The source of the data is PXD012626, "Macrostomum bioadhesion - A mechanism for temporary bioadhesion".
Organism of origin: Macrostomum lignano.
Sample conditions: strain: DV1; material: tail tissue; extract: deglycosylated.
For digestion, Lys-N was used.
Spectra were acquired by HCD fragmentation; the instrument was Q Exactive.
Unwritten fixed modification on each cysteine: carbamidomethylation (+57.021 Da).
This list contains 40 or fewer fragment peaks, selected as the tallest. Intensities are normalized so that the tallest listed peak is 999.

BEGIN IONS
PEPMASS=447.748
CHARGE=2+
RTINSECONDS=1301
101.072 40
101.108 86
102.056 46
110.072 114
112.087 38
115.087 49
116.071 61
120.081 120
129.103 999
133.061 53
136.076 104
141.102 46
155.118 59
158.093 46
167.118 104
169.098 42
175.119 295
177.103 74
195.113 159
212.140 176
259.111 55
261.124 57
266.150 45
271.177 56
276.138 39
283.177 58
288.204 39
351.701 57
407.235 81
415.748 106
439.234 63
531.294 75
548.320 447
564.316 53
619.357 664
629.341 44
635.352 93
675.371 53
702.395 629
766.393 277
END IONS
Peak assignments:
101.108  a1
112.087  Imm-R-NH3
136.076  Imm-Y
141.102  internal-AP-CO
158.093  y1-NH3
169.098  internal-AP
175.119  y1
212.140  b2-CH4SO
259.111  b2-NH3
261.124  internal-PY
266.150  y4-NH3++
271.177  y2-NH3
276.138  b2
283.177  b3-CH4SO
288.204  y2
415.748  prec-CH4SO++
439.234  prec-NH3++
531.294  y4-NH3
548.320  y4
619.357  y5
702.395  y6-CH4SO
766.393  y6
Possible peptides:
* KM(+15.99)APYIR (prob. 0.99)
Chemical formula: C40H67N11O10S
Neutral mass: 893.481 Da